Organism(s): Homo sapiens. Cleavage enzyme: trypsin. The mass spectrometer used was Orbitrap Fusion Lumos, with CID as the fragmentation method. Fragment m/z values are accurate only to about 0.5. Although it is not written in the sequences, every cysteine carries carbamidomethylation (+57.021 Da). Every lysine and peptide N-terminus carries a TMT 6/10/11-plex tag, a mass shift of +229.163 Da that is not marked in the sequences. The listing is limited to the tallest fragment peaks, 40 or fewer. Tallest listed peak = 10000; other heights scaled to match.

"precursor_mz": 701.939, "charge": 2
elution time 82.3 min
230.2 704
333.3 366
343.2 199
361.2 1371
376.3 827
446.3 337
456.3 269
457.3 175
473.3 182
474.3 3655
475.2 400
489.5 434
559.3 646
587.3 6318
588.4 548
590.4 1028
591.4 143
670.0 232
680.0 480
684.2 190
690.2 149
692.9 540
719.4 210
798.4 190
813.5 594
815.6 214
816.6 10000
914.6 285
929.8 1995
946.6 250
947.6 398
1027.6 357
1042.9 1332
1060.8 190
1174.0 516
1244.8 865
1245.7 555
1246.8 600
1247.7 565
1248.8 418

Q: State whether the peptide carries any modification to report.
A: Negative.

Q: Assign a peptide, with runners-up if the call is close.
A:
1. MLLPETLK - 99%

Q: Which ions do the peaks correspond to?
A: {"a1": 333.3, "b1": 361.2, "y1": 376.3, "a2": 446.3, "b2-H2O": 456.3, "b2": 474.3, "b2 isotope": 475.2, "y2": 489.5, "a3": 559.3, "b3": 587.3, "b3 isotope": 588.4, "y3": 590.4, "y3 isotope": 591.4, "p-H2O²⁺": 692.9, "y4": 719.4, "y5-H2O": 798.4, "b5": 813.5, "y5": 816.6, "b6": 914.6, "y6": 929.8, "b7": 1027.6, "y7": 1042.9}